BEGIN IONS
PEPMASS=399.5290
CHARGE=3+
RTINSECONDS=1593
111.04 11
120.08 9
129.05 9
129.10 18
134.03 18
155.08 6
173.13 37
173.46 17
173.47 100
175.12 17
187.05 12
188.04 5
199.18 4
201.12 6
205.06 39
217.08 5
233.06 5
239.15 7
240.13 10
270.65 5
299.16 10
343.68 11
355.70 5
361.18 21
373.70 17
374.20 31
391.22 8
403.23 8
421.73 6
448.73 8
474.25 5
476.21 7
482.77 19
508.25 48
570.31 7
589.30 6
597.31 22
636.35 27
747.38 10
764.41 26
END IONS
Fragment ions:
175.12: y1
361.18: y3
508.25: y4
636.35: y5
764.41: y6
482.77: y8 2+
233.06: b2
747.38: y6-NH3
373.70: y6-H2O 2+
374.20: y6-NH3 2+
474.25: y8-NH3 2+
134.03: a1
205.06: a2
173.13: SI-CO internal
201.12: SI internal
120.08: imm(F)
Top candidate: C[Carboxymethyl]ASIQKFGER
Reliability: uncertain, 50%
Alternative assignments: C[Carboxymethyl]ASLQKFGER (uncertain, 50%)
Leucine and isoleucine cannot be told apart here.
Measured neutral mass: 1195.565 Da

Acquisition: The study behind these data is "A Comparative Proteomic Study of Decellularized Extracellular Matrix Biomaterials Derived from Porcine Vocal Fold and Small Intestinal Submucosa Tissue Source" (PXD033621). Species of origin: Sus scrofa. Conditions of this sample: material: vocal fold; treatment: native (not decellularized). Digestion protease: trypsin. The spectra were recorded on Orbitrap Fusion.